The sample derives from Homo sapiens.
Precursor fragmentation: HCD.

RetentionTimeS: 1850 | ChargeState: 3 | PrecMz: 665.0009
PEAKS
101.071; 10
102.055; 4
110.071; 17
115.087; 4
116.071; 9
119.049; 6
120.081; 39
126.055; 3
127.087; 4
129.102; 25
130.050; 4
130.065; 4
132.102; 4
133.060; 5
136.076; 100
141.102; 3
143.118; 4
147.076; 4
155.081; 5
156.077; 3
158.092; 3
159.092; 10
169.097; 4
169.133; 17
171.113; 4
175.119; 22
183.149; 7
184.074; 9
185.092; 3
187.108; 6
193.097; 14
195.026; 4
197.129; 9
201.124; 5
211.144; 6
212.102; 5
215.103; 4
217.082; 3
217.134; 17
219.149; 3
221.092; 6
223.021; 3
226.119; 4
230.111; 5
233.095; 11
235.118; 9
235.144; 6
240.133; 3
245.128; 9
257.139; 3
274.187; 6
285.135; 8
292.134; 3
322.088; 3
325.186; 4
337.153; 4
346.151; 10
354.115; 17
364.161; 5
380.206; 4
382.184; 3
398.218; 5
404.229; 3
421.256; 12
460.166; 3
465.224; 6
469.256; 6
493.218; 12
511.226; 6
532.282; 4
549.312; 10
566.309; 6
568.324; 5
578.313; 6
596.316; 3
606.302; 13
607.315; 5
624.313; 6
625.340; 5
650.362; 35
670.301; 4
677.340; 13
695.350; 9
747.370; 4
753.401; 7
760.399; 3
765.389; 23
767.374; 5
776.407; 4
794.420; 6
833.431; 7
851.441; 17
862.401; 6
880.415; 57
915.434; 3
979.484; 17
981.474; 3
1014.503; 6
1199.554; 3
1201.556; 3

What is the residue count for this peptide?
It contains 17 residues.

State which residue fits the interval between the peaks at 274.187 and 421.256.
Peak-to-peak difference 147.069; matches phenylalanine (F), residue mass 147.068.

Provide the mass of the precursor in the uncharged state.
Using (m/z − 1.00728) × 3, the mass is 1991.981 Da.

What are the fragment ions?
136.076 = Y immonium; 880.415 = y7; 120.081 = F immonium; 650.362 = y5; 765.389 = y6; 175.119 = y1; 110.071 = H immonium; 851.441 = b8; 979.484 = y8; 193.097 = internal GY-28; 677.340 = b6-18; 606.302 = b5-18; 493.218 = b4-18; 421.256 = y3; 549.312 = y4; 346.151 = b3-18; 101.071 = Q immonium; 235.118 = internal PH; 695.350 = b6; 285.135 = internal HF; 833.431 = b8-18; 862.401 = y7-18; 794.420 = b7; 274.187 = y2; 1014.503 = b9; 221.092 = internal GY; 566.309 = internal PHFIA; 511.226 = b4; 469.256 = internal HFIA; 624.313 = b5; 187.108 = internal VD-28; 230.111 = internal TQ; 212.102 = internal TQ-18; 398.218 = internal HFI; 364.161 = b3; 143.118 = internal AV-28; 532.282 = y4-17; 171.113 = internal AV; 102.055 = a1; 215.103 = internal VD; 776.407 = b7-18; 158.092 = y1-17; 382.184 = internal PHF; 460.166 = internal DDTQ; 217.082 = internal DT; 596.316 = a5; 404.229 = y3-17; 257.139 = internal HF-28

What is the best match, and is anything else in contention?
EPHFIAVGYVDDTQFVR (confident, 99%)

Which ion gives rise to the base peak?
It is Y immonium at m/z 136.076: the immonium ion of tyrosine.

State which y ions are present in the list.
y1, y2, y3, y4, y5, y6, y7 and y8.